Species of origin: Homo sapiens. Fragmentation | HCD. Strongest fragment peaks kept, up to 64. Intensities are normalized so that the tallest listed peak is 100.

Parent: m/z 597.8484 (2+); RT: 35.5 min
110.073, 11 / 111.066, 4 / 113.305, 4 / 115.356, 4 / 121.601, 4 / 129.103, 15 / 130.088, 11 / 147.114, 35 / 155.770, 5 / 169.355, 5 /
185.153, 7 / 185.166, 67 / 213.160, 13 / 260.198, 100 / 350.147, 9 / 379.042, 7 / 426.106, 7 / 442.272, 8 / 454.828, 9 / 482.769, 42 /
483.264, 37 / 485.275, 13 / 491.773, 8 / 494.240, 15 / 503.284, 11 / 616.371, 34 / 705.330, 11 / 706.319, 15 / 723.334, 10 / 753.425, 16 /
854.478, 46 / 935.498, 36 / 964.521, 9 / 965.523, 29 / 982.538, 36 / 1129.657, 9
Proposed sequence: LVQTHLQDLK
Confidence: very high, 99%
Other possibilities: none close
Molecular formula: C53H91N15O16 | Error: +4.5 ppm | Explained intensity: 84% | Organism: Homo sapiens | Measured neutral mass: 1193.682 Da | Order not fixed by the main ion series: L1-V2, Q7-D8
Peak assignments: 110.07 = immonium H, 129.10 = y1-H2O, 130.09 = y1-NH3, 147.11 = y1, 185.17 = a2, 213.16 = b2, 260.20 = y2, 442.27 = b4, 482.77 = y8-H2O++, 483.26 = y8-NH3++, 485.28 = y4-H2O, 491.77 = y8++, 494.24 = int. HLQD, 503.28 = y4, 616.37 = y5, 753.43 = y6, 854.48 = y7, 935.50 = b8, 964.52 = y8-H2O, 965.52 = y8-NH3, 982.54 = y8